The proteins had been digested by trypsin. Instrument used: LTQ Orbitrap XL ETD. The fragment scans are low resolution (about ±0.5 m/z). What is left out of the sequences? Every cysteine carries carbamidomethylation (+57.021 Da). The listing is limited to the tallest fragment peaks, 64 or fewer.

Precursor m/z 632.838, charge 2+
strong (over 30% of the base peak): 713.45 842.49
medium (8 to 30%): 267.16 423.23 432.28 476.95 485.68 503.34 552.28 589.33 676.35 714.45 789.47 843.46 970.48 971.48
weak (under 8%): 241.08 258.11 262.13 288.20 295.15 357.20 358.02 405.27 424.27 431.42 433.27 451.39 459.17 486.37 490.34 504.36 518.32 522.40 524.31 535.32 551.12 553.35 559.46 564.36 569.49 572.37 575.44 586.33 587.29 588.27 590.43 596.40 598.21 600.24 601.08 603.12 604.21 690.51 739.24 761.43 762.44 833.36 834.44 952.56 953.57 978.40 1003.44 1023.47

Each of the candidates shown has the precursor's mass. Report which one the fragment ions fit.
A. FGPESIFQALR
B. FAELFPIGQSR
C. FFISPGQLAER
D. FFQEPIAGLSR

Answer: D (FFQEPIAGLSR).

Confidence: 0.99
Assignments: 262.13: y2, 432.28: y4, 503.34: y5, 713.45: y7, 842.49: y8, 970.48: y9, 485.68: y9++, 295.15: b2, 423.23: b3, 552.28: b4, 762.44: b6, 833.36: b7, 952.56: y9-H2O, 476.95: y9-H2O++, 405.27: b3-H2O, 535.32: b4-NH3, 267.16: a2, 524.31: a4, 424.27: b3 isotope, 433.27: y4 isotope, 504.36: y5 isotope, 553.35: b4 isotope, 714.45: y7 isotope, 834.44: b7 isotope, 843.46: y8 isotope, 971.48: y9 isotope